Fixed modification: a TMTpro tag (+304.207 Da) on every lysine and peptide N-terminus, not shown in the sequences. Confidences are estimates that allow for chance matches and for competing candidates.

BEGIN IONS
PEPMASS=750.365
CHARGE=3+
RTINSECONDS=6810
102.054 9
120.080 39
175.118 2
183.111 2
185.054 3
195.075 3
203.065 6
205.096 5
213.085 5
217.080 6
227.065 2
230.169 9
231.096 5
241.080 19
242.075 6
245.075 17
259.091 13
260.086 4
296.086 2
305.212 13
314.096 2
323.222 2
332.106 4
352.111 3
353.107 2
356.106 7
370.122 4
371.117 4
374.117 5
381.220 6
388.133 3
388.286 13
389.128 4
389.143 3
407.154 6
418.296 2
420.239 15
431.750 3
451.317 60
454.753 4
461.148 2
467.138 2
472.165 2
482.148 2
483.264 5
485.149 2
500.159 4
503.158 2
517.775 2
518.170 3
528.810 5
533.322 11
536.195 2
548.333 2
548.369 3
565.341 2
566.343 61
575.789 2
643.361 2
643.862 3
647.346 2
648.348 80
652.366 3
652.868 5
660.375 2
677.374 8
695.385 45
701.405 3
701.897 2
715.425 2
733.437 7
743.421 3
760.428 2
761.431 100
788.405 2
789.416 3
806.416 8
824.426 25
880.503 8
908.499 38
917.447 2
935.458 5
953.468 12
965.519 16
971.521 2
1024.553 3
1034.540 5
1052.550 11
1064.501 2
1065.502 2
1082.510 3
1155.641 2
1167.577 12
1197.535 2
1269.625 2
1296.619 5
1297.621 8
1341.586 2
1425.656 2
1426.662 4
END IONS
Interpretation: DIDLFGSDEEEEDK (99%)
PTMs: only the fixed ones; Matched intensity: 84%; Cleavages seen: 13 of 13; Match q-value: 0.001; Neutral mass: 2248.073 Da; Order taken from the database: none
Interpreted peaks: immonium E = 102.054; immonium F = 120.080; int(SD-H2O) = 185.054; int(SD) = 203.065; int(FG) = 205.096; int(DE-CO) = 217.080; int(DE-H2O) = 227.065; int(EE-CO) = 231.096; int(EE-H2O) = 241.080; int(GSD-H2O) = 242.075; int(DE) = 245.075; int(EE) = 259.091; int(GSD) = 260.086; cleaved tag = 305.212; int(SDE-H2O) = 314.096; int(SDE) = 332.106; int(DEE-H2O) = 356.106; int(EEE-H2O) = 370.122; int(DEE) = 374.117; int(EEE) = 388.133; int(GSDE) = 389.128; int(FGSD) = 407.154; b1 = 420.239; y1 = 451.317; int(SDEE) = 461.148; int(DEEE) = 503.158; b2 = 533.322; y2-H2O = 548.333; y2 = 566.343; b3 = 648.348; y3-H2O = 677.374; y3 = 695.385; a4 = 733.437; b4-H2O = 743.421; b4 = 761.431; y4-H2O = 806.416; y4 = 824.426; a5 = 880.503; b5 = 908.499; y5-H2O = 935.458; y5 = 953.468; b6 = 965.519; a7 = 1024.553; b7-H2O = 1034.540; b7 = 1052.550; y6-H2O = 1064.501; y6-H2O 13C = 1065.502; y6 = 1082.510; b8 = 1167.577; y7 = 1197.535; b9 = 1296.619; b9 13C = 1297.621; y9 = 1341.586; b10 = 1425.656; b10 13C = 1426.662

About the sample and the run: Sample conditions: fraction: 5. Digestion protease: trypsin. The experiment used HCD for fragmentation.